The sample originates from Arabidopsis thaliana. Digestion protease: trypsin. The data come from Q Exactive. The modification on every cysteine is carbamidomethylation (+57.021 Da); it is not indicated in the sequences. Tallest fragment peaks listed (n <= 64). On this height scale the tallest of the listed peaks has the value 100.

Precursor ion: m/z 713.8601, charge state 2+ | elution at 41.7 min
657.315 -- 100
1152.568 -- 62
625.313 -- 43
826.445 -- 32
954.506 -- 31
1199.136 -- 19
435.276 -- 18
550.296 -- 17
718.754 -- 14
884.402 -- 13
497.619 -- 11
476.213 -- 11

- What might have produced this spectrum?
  LPDM[Oxidation]QLYDLFR (0.99)

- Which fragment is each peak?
    435.276 y3
  550.296 y4
  625.313 y10-CH4SO²⁺
  657.315 y10²⁺
  826.445 y6
  954.506 y7
  1152.568 y9-CH4SO

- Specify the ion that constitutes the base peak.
  At m/z 657.315 the ion is y10²⁺, which denotes the last 10 residues (PDMQLYDLFR), charge 2+.

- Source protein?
  Esterase/lipase/thioesterase family protein (ELT4, Q9FLL7), residues 474 to 484 (not unique: other genes encoding it, 3).